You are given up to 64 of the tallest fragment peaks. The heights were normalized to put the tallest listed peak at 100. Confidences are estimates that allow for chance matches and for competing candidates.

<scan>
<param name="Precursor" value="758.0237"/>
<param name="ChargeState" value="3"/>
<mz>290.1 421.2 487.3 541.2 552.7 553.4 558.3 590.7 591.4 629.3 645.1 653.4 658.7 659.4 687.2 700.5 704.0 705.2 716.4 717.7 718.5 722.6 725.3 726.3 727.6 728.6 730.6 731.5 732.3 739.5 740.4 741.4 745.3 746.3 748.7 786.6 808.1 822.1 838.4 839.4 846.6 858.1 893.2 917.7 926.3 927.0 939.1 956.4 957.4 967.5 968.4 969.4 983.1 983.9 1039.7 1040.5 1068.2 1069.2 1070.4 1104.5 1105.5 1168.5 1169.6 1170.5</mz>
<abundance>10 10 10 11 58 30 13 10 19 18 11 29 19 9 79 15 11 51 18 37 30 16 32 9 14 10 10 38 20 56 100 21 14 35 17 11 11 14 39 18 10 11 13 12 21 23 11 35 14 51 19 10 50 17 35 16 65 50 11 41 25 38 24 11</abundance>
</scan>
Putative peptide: HGLIC[Carbamidomethyl]MEDLVHEIYTC[Carbamidomethyl]GPK
Reliability: 0.99
Other possibilities: -
PTMs: carbamidomethylation on C5 and carbamidomethylation on C16
Molecular formula: C98H154N26O30S3
Calculated mass: 2271.0486 Da
Protein match: 60S ribosomal protein L7 (CHLRE_12g537800v5, A0A2K3D598)
Protein positions: 173-191
Protein's organism: Chlamydomonas reinhardtii
Precursor neutral mass: 2271.049 Da
Order taken from the database: M6-E7, L9-V10, Y14-K19
Assigned peaks: {"725.3": "y(6)", "838.4": "y(7)", "967.5": "y(8)", "1104.5": "y(9)", "552.7": "y(9)²⁺", "716.4": "y(12)²⁺", "846.6": "y(14)²⁺", "926.3": "y(15)²⁺", "983.1": "y(16)²⁺", "1039.7": "y(17)²⁺", "1068.2": "y(18)²⁺", "421.2": "b(4)", "956.4": "b(8)", "1168.5": "b(10)", "653.4": "b(11)²⁺", "717.7": "b(12)²⁺", "290.1": "b(3)-H2O", "726.3": "y(6) isotope", "839.4": "y(7) isotope", "957.4": "b(8) isotope", "968.4": "y(8) isotope", "1105.5": "y(9) isotope", "1169.6": "b(10) isotope"}

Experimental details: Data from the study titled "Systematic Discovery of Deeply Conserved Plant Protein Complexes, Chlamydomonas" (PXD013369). Sample species: Chlamydomonas reinhardtii. Recorded for this sample: run type: fraction series; strain: UTEX 2337 (cell wall-less); material: whole cells; extract: nuclear extract (CelLytic PN kit); method: size exclusion fractionation (BioSep-SEC-s4000), Orbitrap Fusion; fraction: 14. The sample was digested using trypsin. Fragment masses are of low resolution, good to about 0.5 m/z.